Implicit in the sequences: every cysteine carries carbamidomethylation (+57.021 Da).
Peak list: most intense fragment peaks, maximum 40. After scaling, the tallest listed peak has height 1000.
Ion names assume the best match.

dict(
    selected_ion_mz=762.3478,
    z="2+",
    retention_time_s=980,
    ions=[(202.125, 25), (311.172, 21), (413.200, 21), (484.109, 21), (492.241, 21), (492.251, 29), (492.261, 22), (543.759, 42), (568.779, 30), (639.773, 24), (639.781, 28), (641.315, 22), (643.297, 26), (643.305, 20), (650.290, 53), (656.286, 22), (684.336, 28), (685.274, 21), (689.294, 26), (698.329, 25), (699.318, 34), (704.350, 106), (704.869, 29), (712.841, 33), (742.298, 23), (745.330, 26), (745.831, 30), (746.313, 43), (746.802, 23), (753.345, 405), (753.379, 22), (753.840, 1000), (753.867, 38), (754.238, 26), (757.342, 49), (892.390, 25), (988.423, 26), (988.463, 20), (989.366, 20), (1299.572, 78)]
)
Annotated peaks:
643.30 → y4
757.34 → y5 +N
543.76 → y8 2+ +VTE
698.33 → y11 2+ +PPD
689.29 → b11 2+
753.35 → parent-H2O 2+
753.84 → parent-NH3 2+
Top hit: QPPDVTENPY(+79.97)RK
Confidence: highly likely, 90%
Also possible: nothing close
Molecular formula: C63H99N18O24P
Theoretical neutral mass: 1522.6817 Da
Error: -0.4 ppm
Bond coverage: 5 of 11
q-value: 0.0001
From protein: CWF19-like protein 1 (CWF19L1, Q69YN2)
Location: 257-268
Organism: Homo sapiens

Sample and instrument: In terms of species, the sample is from Homo sapiens. Enzymatic digestion was performed using trypsin.